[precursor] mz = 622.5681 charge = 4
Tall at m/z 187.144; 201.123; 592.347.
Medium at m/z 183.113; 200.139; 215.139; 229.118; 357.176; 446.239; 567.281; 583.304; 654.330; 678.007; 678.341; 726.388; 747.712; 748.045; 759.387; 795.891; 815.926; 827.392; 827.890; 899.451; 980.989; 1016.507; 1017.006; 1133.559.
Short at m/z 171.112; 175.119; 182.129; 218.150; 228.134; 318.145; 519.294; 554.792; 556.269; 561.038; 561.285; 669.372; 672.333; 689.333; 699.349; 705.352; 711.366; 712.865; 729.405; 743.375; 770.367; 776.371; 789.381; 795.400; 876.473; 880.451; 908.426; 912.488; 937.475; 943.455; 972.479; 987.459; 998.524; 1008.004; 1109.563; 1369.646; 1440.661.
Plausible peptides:
1. DIQVASNEILRDPC[Carbamidomethyl]FHPGYKK (high, 99%)
Formula: C110H171N31O33S; Mass error: +2.3 ppm; Backbone bonds with an ion: 12 of 20; Precursor neutral mass: 2486.243 Da; Order not fixed by the main ion series: D1-I2, L10-D12, P13-C14, P17-K21
Fragment assignments:
- 592.347: y5
- 729.405: y6
- 876.473: y7
- 1133.559: y9
- 567.281: y9(2+)
- 759.387: y12(2+)
- 815.926: y13(2+)
- 880.451: y14(2+)
- 937.475: y15(2+)
- 980.989: y16(2+)
- 654.330: y16(3+)
- 1016.507: y17(2+)
- 678.007: y17(3+)
- 229.118: b2
- 357.176: b3
- 972.479: y16-NH3(2+)
- 1008.004: y17-NH3(2+)
- 201.123: a2
- 171.112: VA internal
- 200.139: QV-CO internal
- 228.134: QV internal
- 318.145: PGY internal
- 446.239: PGYK internal
- 678.341: y17(3+) M+1
- 1017.006: y17(2+) M+1

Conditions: Sample from Homo sapiens. Recorded for this sample: material: extracellular vesicles from monocyte-derived macrophages. Digestion of the proteins employed trypsin. Tandem mass spectra were obtained by HCD.